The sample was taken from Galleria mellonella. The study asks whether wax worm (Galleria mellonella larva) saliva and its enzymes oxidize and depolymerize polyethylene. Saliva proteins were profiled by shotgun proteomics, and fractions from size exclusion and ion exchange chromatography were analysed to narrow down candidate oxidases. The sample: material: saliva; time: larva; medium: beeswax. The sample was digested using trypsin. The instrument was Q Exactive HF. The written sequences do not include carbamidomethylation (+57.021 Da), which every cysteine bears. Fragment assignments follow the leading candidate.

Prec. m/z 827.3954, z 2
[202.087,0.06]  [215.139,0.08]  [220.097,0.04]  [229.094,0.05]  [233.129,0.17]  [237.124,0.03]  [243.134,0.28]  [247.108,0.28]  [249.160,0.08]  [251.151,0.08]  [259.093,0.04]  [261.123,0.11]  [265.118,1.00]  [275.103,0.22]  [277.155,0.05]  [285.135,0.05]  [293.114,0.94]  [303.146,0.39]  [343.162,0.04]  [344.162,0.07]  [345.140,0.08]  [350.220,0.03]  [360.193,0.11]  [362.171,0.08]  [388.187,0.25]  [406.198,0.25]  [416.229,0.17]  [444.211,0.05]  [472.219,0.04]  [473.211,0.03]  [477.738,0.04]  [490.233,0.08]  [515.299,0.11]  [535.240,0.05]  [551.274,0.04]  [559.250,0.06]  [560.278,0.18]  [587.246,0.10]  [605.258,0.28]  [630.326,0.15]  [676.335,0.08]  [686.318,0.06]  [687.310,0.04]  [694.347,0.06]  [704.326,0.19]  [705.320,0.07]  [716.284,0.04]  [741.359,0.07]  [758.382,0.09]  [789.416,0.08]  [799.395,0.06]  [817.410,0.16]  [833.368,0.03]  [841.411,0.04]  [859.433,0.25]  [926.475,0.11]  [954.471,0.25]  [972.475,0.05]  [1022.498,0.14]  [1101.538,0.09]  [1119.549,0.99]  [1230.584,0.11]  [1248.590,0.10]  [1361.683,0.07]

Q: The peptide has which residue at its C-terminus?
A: F, that is, phenylalanine.

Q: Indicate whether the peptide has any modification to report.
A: None.

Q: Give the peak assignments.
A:
303.146  y(2) +HF
416.229  y(3) +L
515.299  y(4) +V
630.326  y(5) +D
758.382  y(6) +Q
859.433  y(7) +T
1022.498  y(8) +Y
1119.549  y(9) +P
560.278  y(9)++
1248.590  y(10) +E
1361.683  y(11) +L
293.114  b(2) +EY
406.198  b(3) +L
535.240  b(4) +E
285.135  y(2)-H2O
741.359  y(6)-NH3
1101.538  y(9)-H2O
551.274  y(9)-H2O++
1230.584  y(10)-H2O
275.103  b(2)-H2O
388.187  b(3)-H2O
265.118  a(2)
215.139  internal LE-CO
233.129  internal PY-CO
243.134  internal LE
249.160  internal YL-CO
251.151  internal LH
261.123  internal PY
277.155  internal YL
343.162  internal QDV
344.162  internal PYT-H2O
345.140  internal TQD
350.220  internal VLH
362.171  internal PYT
444.211  internal TQDV
490.233  internal PYTQ
605.258  internal PYTQD
704.326  internal PYTQDV

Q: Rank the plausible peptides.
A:
1) EYLEPYTQDVLHF	0.99

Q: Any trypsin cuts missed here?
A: None.

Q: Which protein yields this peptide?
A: Arylphorin-like (LOC113516215, A0ABM3N0F0), residues 444 to 456.

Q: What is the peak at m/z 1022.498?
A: You are looking at y(8) at m/z 1022.498, which corresponds to the last 8 residues (YTQDVLHF), charge 1+.

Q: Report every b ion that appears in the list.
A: b2, b3 and b4.